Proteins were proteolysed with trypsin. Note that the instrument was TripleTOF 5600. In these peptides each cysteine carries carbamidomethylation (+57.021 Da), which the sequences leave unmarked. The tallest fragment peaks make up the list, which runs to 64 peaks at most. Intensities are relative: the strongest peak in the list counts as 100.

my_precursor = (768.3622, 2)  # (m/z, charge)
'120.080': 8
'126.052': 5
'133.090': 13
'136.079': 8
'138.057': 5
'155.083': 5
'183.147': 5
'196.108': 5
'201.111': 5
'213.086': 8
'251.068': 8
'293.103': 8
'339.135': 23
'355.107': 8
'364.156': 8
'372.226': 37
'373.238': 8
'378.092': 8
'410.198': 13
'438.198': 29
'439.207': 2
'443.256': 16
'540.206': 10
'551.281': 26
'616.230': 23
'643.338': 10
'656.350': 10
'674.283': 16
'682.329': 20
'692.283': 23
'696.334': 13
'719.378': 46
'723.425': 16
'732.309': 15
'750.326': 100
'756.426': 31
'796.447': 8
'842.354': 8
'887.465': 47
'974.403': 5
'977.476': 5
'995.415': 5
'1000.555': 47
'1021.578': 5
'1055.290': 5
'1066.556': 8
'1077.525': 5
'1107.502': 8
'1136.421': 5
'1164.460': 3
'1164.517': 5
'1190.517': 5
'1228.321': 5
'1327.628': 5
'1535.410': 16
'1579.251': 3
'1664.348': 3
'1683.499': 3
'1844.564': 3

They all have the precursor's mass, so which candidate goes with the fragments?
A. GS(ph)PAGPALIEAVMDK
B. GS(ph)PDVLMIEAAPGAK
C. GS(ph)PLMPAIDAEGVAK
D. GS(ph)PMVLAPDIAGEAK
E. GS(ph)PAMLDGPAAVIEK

Answer: B
Matching the b and y ions to the spectrum gives 1 for A, 8 for B, 2 for C, 1 for D and 1 for E.

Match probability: 0.99
Peak identities:
155.083	internal PG
213.086	internal PD
339.135	b4-H3PO4
372.226	y4
438.198	b5-H3PO4
443.256	y5
551.281	b6-H3PO4
643.338	y7
656.350	y13++
682.329	b7-H3PO4
719.378	p-H3PO4++
756.426	y8
887.465	y9
1000.555	y10
1164.517	b11